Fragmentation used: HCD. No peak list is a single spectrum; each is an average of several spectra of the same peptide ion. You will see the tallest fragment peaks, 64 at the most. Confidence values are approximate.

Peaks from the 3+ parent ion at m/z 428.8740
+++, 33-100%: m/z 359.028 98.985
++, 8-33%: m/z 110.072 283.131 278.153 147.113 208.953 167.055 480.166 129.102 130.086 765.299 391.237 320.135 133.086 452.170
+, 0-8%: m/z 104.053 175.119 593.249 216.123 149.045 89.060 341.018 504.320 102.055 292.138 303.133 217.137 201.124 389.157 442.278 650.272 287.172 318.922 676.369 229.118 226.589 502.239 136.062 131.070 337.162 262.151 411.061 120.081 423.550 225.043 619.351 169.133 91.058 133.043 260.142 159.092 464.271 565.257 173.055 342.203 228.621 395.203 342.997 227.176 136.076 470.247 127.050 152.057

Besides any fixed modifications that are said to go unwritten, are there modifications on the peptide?
Yes. Modification(s): cyclisation to pyroglutamate on E1, carbamidomethylation on C4 and oxidation on M10.

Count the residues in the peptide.
11 residues long.

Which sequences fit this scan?
1) E[Glu->pyro-Glu]AHC[Carbamidomethyl]LGDLLM[Oxidation]K 0.90
2) E[Glu->pyro-Glu]AH[Oxidation]C[Carbamidomethyl]LGDLLMK 0.10
Localization is not certain.

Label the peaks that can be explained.
104.053 = M immonium | 110.072 = H immonium | 129.102 = y1-18 | 130.086 = y1-17 | 133.043 = C(cam) immonium | 147.113 = y1 | 292.138 = a3 | 320.135 = b3 | 342.203 = int. DLL | 452.170 = a4 | 480.166 = b4 | 565.257 = a5 | 593.249 = b5 | 650.272 = b6 | 765.299 = b7

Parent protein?
Formyltetrahydrofolate deformylase (purU, P37051), residues 94 to 104.